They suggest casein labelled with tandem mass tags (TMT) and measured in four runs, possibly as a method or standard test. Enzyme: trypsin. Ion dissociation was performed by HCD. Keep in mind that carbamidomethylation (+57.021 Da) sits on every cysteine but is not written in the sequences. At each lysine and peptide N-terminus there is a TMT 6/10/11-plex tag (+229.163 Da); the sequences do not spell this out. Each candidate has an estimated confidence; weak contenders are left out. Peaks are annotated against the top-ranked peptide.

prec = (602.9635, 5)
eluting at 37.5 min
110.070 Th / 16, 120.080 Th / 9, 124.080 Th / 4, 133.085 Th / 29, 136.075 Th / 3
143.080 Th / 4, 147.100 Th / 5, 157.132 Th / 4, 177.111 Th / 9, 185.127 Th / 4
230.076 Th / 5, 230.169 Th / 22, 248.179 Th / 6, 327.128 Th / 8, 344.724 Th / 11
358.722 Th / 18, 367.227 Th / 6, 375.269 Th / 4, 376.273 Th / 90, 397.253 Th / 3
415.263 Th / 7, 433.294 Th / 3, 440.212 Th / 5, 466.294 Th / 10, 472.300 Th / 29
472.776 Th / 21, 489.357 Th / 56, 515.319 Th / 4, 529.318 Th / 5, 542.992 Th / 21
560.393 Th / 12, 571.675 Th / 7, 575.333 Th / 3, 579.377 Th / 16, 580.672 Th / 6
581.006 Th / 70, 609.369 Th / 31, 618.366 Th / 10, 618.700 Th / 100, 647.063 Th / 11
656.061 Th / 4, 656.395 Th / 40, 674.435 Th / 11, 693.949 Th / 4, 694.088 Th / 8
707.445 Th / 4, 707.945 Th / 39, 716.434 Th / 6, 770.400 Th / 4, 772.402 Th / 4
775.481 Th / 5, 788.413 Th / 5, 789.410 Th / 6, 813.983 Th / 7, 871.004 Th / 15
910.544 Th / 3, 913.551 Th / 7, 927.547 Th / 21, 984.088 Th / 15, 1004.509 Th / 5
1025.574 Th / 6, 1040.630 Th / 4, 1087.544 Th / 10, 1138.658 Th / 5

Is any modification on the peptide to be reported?
No, none to report.

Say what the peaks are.
618.700  b12(3+)
376.273  y1
581.006  b11(3+)
489.357  y2
656.395  b13(3+)
707.945  b8(2+)
472.300  b8(3+)
230.169  cleaved tag
542.992  b10(3+)
927.547  b12(2+)
472.776  b6(2+)
358.722  b4(2+)
579.377  b3
110.070  H immonium
871.004  b11(2+)
984.088  b13(2+)
560.393  y3
674.435  y4
466.294  b2
694.088  b14(3+)
327.128  internal PDN
415.263  b5(2+)
813.983  b10(2+)
716.434  b4
367.227  b1
230.076  internal DN
529.318  b7(2+)
440.212  internal PDNL
1040.630  b14(2+)
157.132  internal LA-CO
185.127  internal LA
143.080  internal AA

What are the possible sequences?
HVLHLDIKPDNLLLAADNALK
Confidence in the match: secure

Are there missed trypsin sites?
Count: 0.

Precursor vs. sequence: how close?
Theoretical m/z = 602.9662, thus error = -4.5 ppm.

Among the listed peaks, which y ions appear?
y1, y2, y3 and y4.

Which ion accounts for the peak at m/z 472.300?
mz=472.300; ion=b8(3+); description=the first 8 residues (HVLHLDIK), charge 3+